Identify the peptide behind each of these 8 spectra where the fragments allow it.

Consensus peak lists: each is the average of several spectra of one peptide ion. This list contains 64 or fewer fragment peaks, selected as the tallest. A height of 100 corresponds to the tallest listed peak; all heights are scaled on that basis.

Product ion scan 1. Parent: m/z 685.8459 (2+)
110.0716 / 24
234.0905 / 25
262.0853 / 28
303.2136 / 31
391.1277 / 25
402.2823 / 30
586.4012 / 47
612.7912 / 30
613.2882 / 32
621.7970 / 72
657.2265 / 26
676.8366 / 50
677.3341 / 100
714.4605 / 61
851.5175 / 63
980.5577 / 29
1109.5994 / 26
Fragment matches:
mz,ion
110.0716,immonium H
234.0905,a2
262.0853,b2
303.2136,y2
391.1277,b3
402.2823,y3
586.4012,y5
612.7912,b10(2+)
613.2882,b10(2+) isotope
657.2265,b5
676.8366,p-H2O(2+)
677.3341,p-NH3(2+)
714.4605,y6
851.5175,y7
980.5577,y8
1109.5994,y9
Shortlist:
1. C[Carbamidomethyl]TEEHQAIVRK [0.99]

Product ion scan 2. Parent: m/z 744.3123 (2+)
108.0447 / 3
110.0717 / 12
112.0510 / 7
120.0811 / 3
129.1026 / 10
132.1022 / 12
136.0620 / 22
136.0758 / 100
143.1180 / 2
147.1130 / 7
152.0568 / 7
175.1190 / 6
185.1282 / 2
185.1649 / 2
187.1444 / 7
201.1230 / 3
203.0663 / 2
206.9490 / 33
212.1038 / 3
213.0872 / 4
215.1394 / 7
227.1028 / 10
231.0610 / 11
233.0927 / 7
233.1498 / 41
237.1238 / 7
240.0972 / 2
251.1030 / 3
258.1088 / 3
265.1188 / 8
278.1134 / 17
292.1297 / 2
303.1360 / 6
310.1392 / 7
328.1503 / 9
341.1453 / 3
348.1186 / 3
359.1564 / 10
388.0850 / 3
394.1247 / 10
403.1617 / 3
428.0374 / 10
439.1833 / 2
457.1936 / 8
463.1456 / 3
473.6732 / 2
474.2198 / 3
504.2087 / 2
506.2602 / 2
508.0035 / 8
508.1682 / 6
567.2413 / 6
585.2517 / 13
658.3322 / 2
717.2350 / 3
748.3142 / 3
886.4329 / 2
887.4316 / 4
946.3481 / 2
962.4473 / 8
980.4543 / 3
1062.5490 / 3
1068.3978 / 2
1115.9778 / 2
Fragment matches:
mz,ion
132.1022,y1
136.0758,immonium Y
203.0663,a2
212.1038,int NP
215.1394,y2-H2O
227.1028,int PE
231.0610,b2
233.1498,y2
237.1238,int YT-CO
240.0972,int EQ-H2O
258.1088,int EQ
265.1188,int YT
278.1134,int YN
292.1297,int QY
310.1392,int PET-H2O
328.1503,int PET
341.1453,int NPE
359.1564,int TEQ
394.1247,b3
457.1936,int PETE
504.2087,int YNPE
506.2602,y4-H2O
508.1682,b4
585.2517,int PETEQ
717.2350,b6-NH3
748.3142,int PETEQY
946.3481,b8-H2O
962.4473,y8-H2O
980.4543,y8
Shortlist:
1. DDYNPETEQYTL [0.90]

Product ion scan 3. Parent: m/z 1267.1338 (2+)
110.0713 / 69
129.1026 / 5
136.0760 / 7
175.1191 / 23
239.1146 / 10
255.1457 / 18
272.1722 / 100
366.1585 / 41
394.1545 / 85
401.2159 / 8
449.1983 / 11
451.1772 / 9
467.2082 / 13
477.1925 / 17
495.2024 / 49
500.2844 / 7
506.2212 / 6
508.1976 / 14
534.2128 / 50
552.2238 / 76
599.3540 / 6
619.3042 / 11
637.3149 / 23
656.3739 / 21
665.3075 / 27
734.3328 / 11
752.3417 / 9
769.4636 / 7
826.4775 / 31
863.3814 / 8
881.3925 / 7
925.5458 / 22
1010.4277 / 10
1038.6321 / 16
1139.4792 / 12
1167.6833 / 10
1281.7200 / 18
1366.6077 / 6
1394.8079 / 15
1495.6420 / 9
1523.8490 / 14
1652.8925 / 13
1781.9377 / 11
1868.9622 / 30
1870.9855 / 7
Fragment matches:
mz,ion
110.0713,immonium H
175.1191,y1
239.1146,int HT
255.1457,y2-NH3
272.1722,y2
366.1585,a3
394.1545,b3
401.2159,y3
467.2082,a4
477.1925,b4-H2O
495.2024,b4
500.2844,y4
534.2128,b5-H2O
552.2238,b5
599.3540,y5
637.3149,a6
656.3739,y6
665.3075,b6
734.3328,b7-H2O
752.3417,b7
769.4636,y7
826.4775,y8
863.3814,b8-H2O
881.3925,b8
925.5458,y9
1010.4277,b9
1038.6321,y10
1139.4792,b10
1167.6833,y11
1281.7200,y12
1366.6077,b12
1394.8079,y13
1495.6420,b13
1523.8490,y14
1652.8925,y15
1781.9377,y16
1868.9622,y17
Shortlist:
1. C[Pyro-carbamidomethyl]LHTGISEEELNEIVGLGVVEPR [0.99]

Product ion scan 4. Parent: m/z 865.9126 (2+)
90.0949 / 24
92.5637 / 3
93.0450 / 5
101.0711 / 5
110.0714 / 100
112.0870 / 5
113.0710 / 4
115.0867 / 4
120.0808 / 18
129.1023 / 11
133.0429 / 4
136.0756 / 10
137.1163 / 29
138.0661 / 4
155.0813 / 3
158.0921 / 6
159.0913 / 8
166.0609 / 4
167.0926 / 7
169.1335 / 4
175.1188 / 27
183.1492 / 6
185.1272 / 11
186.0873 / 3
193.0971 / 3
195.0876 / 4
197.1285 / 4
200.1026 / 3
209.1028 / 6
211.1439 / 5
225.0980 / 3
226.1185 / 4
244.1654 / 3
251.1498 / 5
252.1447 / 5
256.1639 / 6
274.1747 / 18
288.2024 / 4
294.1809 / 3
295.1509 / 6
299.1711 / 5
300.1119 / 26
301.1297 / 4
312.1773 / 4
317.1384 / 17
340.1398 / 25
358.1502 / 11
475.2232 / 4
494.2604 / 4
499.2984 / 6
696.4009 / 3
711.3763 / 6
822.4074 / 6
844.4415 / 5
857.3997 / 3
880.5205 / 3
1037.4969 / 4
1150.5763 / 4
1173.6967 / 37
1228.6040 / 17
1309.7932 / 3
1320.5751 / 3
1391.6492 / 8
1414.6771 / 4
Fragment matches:
mz,ion
101.0711,immonium Q
110.0714,immonium H
112.0870,immonium R-NH3
120.0808,immonium F
133.0429,a1
155.0813,int PG
158.0921,y1-NH3
159.0913,immonium W
175.1188,y1
295.1509,y2-NH3
300.1119,b2-NH3
312.1773,y2
317.1384,b2
475.2232,a3
844.4415,y7
857.3997,p-NH3(2+)
1228.6040,y11
1320.5751,b11
1414.6771,y12
Shortlist:
1. C[Carbamidomethyl]RWPGTESAFQVHR [0.90]

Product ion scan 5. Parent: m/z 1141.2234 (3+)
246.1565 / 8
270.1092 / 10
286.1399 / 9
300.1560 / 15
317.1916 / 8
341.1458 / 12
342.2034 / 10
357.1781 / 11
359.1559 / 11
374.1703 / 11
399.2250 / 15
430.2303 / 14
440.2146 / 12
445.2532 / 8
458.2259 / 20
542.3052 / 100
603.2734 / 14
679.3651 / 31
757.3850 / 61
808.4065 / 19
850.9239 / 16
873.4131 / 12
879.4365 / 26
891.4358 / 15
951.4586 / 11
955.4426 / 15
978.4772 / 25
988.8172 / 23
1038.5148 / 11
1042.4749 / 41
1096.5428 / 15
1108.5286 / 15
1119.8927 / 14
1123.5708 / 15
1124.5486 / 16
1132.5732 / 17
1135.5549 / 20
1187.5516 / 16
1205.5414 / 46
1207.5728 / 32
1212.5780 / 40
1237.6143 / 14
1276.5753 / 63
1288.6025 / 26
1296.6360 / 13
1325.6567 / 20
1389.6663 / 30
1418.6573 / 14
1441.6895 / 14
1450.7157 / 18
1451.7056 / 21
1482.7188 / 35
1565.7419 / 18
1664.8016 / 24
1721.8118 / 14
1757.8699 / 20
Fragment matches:
mz,ion
246.1565,y2
286.1399,int VEG
300.1560,b3
317.1916,y3
357.1781,b4
374.1703,int PFE
430.2303,a5
440.2146,b5-H2O
445.2532,y5
458.2259,b5
542.3052,y6
603.2734,y11(2+)
679.3651,y7
808.4065,y8
850.9239,y16(2+)
879.4365,y17(2+)
891.4358,y9-CH4SO
951.4586,b18-H2O(2+)
955.4426,y9
978.4772,y10-CH4SO
1042.4749,y10
1119.8927,p-CH4SO(3+)
1135.5549,p-NH3(3+)
1205.5414,y11
1212.5780,y12-CH4SO
1276.5753,y12
1325.6567,y13-CH4SO
1389.6663,y13
1418.6573,b13
1450.7157,y27-CH4SO(2+)
1482.7188,y27(2+)
1565.7419,b14
1664.8016,b15
1721.8118,b16
1757.8699,y17
Shortlist:
1. AVEGTPFEC[Carbamidomethyl]LKDAFVGPTLIAYSM[Oxidation]EHPGAAAR [0.99]

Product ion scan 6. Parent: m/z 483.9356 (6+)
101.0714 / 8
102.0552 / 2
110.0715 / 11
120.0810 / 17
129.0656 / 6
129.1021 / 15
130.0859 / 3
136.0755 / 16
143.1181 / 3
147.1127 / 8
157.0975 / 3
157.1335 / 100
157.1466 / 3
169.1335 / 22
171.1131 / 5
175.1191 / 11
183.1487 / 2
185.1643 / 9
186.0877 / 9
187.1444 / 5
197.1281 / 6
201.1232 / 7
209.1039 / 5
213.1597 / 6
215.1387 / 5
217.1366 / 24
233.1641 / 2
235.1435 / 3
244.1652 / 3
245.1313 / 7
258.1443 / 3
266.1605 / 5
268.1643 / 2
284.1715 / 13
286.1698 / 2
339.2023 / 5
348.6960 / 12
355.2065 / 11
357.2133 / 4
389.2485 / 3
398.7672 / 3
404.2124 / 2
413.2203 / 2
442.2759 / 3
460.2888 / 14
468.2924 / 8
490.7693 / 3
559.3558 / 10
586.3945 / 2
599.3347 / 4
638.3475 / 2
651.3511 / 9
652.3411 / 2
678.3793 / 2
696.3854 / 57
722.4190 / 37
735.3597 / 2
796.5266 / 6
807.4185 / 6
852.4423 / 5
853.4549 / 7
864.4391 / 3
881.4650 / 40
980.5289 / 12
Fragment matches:
mz,ion
101.0714,immonium Q
110.0715,immonium H
120.0810,immonium F
129.1021,y1-H2O
130.0859,y1-NH3
147.1127,y1
266.1605,y2-H2O
284.1715,y2
348.6960,y6(2+)
355.2065,y3
404.2124,y7-NH3(2+)
413.2203,int PMLA
468.2924,y4
490.7693,y9(2+)
599.3347,y5
696.3854,y6
807.4185,y7-NH3
864.4391,y8-NH3
881.4650,y8
980.5289,y9
Shortlist:
1. DKQLRTNVPHIFAIGDIVGQPMLAHK [0.90]

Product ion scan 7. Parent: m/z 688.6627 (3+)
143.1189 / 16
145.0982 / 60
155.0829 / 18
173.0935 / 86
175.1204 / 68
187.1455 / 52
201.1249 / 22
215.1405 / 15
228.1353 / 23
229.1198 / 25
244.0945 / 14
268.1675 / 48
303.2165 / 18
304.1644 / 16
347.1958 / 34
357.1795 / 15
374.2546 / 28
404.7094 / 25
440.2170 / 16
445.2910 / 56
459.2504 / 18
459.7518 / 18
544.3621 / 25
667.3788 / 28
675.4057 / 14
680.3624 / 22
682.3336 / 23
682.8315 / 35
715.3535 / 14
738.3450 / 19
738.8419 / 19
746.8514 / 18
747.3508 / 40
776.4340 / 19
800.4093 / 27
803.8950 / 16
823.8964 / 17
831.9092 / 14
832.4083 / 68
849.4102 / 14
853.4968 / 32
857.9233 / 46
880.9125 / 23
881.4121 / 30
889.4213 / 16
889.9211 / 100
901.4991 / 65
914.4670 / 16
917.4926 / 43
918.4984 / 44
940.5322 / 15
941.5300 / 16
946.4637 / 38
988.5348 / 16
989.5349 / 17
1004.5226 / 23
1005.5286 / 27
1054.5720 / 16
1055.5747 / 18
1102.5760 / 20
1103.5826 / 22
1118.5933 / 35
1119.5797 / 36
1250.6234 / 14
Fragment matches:
mz,ion
145.0982,a2
155.0829,b2-H2O
173.0935,b2
175.1204,y1
187.1455,int TI-CO
201.1249,int ID-CO
215.1405,int TI
229.1198,int ID
268.1675,b3-H2O
303.2165,y2
374.2546,y3
440.2170,b5-H2O
445.2910,y4
544.3621,y5
675.4057,y6
682.8315,y12(2+)
715.3535,y13-CH4SO(2+)
738.3450,y13-H2O(2+)
738.8419,y13-NH3(2+)
747.3508,y13(2+)
800.4093,y15-CH4SO(2+)
803.8950,y14(2+)
823.8964,y15-NH3(2+)
832.4083,y15(2+)
857.9233,y16-CH4SO(2+)
880.9125,y16-H2O(2+)
881.4121,y16-NH3(2+)
889.9211,y16(2+)
901.4991,y8
914.4670,y17-CH4SO(2+)
946.4637,y17(2+)
988.5348,y9
989.5349,y9 isotope
1102.5760,y10
1103.5826,y10 isotope
Shortlist:
1. ATIDGLEN[Deamidated]M[Oxidation]NSPEMVAAKR [0.65]
2. ATIDGLENM[Oxidation]N[Deamidated]SPEMVAAKR [0.30]

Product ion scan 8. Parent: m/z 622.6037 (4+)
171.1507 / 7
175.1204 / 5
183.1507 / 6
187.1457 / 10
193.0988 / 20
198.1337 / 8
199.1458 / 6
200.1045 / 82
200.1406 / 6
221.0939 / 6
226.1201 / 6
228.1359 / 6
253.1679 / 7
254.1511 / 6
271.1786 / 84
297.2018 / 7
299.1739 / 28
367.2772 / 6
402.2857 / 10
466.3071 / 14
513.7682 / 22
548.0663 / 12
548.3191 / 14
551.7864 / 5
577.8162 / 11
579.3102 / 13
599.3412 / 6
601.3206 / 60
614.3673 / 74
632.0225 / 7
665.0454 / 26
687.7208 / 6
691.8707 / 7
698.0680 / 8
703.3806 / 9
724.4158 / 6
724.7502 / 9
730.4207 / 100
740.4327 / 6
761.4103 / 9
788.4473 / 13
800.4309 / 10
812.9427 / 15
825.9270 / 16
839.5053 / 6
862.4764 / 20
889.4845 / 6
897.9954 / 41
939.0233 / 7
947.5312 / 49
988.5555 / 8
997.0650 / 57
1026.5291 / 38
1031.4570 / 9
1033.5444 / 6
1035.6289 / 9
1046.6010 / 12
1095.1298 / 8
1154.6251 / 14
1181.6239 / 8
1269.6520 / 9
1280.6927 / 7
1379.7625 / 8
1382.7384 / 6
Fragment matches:
mz,ion
171.1507,int VV-CO
199.1458,int VV
200.1045,b2
200.1406,int QV-CO
228.1359,int QV
271.1786,a3
299.1739,b3
402.2857,y3
466.3071,int PVVVA
513.7682,y9(2+)
548.0663,y20(4+)
548.3191,y20(4+) isotope
577.8162,y10(2+)
614.3673,y5
632.0225,y17(3+)
665.0454,y18(3+)
691.8707,y12(2+)
698.0680,y19(3+)
730.4207,y20(3+)
800.4309,y7
812.9427,y14(2+)
862.4764,y15(2+)
889.4845,y16-NH3(2+)
897.9954,y16(2+)
939.0233,y17-NH3(2+)
947.5312,y17(2+)
988.5555,y18-NH3(2+)
997.0650,y18(2+)
1026.5291,y9
1046.6010,y19(2+)
1095.1298,y20(2+)
1154.6251,y10
1269.6520,y11
1382.7384,y12
Shortlist:
1. AQVPVVVAVNKIDKPEADPDRVK [0.99]

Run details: The sample material stems from Escherichia coli. Note that fragmentation was by HCD.